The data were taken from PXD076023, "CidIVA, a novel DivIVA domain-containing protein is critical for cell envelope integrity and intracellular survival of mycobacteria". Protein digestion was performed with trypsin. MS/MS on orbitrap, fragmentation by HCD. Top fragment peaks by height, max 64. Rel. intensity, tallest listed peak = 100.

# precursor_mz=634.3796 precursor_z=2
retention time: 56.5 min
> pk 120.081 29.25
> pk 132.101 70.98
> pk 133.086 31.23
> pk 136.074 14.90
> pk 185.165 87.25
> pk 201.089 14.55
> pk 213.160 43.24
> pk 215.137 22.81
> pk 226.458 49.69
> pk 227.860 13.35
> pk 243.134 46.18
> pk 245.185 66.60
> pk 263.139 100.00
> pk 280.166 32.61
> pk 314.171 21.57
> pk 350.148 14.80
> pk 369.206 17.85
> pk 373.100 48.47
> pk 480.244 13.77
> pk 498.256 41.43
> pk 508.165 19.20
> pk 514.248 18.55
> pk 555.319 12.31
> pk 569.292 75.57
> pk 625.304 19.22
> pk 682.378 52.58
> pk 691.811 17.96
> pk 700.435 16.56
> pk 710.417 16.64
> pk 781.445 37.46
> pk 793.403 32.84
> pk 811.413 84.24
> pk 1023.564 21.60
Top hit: VLPSIAEAIELI (90%)
Modified residues: none
Share of listed intensity explained: 40%
Bonds covered: 5 of 11
Order not shown by the fragments: V1-L2, P3-E7, I9-E10
Explained peaks: 185.165 a2; 569.292 PSIAEA internal; 132.101 y1; 245.185 y2; 213.160 b2; 498.256 PSIAE internal; 781.445 b8; 1023.564 b10; 314.171 IAE internal; 710.417 b7